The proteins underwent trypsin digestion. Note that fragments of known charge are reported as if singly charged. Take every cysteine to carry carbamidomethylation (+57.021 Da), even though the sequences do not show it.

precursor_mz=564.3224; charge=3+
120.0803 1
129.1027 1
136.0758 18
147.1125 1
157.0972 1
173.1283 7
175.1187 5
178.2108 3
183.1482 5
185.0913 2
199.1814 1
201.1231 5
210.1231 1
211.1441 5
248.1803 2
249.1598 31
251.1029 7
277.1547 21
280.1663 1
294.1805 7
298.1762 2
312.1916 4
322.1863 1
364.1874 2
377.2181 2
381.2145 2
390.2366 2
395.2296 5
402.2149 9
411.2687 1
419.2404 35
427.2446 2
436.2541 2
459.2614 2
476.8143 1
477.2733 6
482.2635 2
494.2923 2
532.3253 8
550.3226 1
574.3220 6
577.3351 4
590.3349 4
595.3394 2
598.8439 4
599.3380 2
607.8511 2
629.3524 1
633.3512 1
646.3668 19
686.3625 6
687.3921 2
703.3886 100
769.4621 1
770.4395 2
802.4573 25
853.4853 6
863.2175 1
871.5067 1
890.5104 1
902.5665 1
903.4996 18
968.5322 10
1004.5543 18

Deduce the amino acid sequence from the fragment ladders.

The precursor is at m/z 564.3224, its charge is 3+, and its neutral mass is 1689.945 Da.

In the y series, reading runs from the C-terminus and begins at water plus a proton (19.018):
y1 175.1187: +156.1009 = R
y2 322.1863: +147.0676 = F
y3 419.2404: +97.0541 = P
y4 532.3253: +113.0849 = L/I
y5 646.3668: +114.0415 = N
y6 703.3886: +57.0218 = G
y7 802.4573: +99.0687 = V
y8 903.4996: +101.0423 = T
y9 1004.5543: +101.0547 = T
MH+ exceeds the last y ion by 686.40, corresponding to an unresolved gap

b fragments, read from the N-terminus, starting with one proton (1.007):
b2 277.1547: +276.1474 = a gap, perhaps L/I + Y
b3 390.2366: +113.0819 = L/I
b4 477.2733: +87.0367 = S
b5 574.3220: +97.0487 = P

Joining the ladders at b 574.3220 and y 1004.5543: 113.08 = L/I

These steps get as far as <276.1474>LSPLTTVGNLPFR, leaving the gaps open. L is written for L/I.

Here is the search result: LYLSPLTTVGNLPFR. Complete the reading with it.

LY weighs 276.147, for the gap of 276.1474.
The whole peptide comes to 1689.945 Da, against 1689.945 measured.

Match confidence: high
Matched peaks:
Imm-F	120.0803
int(VG-CO)	129.1027
Imm-Y	136.0758
int(VG)	157.0972
int(LS-CO)	173.1283
y1	175.1187
int(PL-CO)	183.1482
int(SP)	185.0913
int(LS)	201.1231
y3(2+)	210.1231
int(PL)	211.1441
a2	249.1598
b2	277.1547
int(LSP-H2O)	280.1663
int(PLT-H2O)	294.1805
int(LSP)	298.1762
int(PLT)	312.1916
y2	322.1863
int(YLS)	364.1874
b3	390.2366
y3-NH3	402.2149
y3	419.2404
b4-H2O	459.2614
b4	477.2733
y4	532.3253
y10-H2O(2+)	550.3226
b5	574.3220
y11-H2O(2+)	598.8439
y11-NH3(2+)	599.3380
y11(2+)	607.8511
y5	646.3668
y6-NH3	686.3625
y6	703.3886
b7-H2O	770.4395
y7	802.4573
y8	903.4996
y9	1004.5543